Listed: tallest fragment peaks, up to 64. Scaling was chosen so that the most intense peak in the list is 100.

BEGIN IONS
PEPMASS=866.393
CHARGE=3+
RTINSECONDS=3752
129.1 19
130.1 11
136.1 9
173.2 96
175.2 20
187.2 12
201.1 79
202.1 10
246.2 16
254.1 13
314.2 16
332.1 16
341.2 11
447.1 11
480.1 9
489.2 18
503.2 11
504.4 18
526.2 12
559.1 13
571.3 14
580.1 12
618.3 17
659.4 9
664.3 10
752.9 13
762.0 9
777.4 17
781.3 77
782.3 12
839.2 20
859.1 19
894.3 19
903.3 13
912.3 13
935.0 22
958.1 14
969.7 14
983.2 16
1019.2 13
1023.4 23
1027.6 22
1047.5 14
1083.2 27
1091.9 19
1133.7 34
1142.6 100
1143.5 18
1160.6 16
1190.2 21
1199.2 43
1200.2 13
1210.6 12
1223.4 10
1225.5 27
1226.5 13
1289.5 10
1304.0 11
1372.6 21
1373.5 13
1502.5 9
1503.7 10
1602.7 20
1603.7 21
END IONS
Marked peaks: 136.1 = Imm-Y; 173.2 = a2; 175.2 = y1; 201.1 = b2; 246.2 = y2; 314.2 = b3; 489.2 = y4; 526.2 = b5-H2O; 618.3 = y5; 762.0 = y20³⁺; 781.3 = y6; 782.3 = y6 13C; 894.3 = y7; 1023.4 = y8; 1027.6 = y18²⁺; 1091.9 = y19²⁺; 1142.6 = y20²⁺; 1199.2 = y21²⁺; 1225.5 = y10; 1226.5 = y10 13C; 1372.6 = y11 or b13; 1602.7 = y13; 1603.7 = y13 13C
Assignment: SLLTEADAGHTEFSDEIYENEAR [secure]
Modified residues: none; Formula: C110H165N29O44; Calculated mass: 2596.1565 Da; Share of listed intensity explained: 54%; Cleavages seen: 13 of 22; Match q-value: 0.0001; Neutral mass: 2596.157 Da

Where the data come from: The sample originates from Xenopus laevis. Experimental condition: material: egg extract; extract: biotinylated H3.3 N-terminal tail peptide pull-down, streptavidin beads. The peptides result from digestion with trypsin. Instrument: Orbitrap Fusion; fragmentation: HCD. Low-resolution MS/MS; allow 0.5 m/z on fragment masses.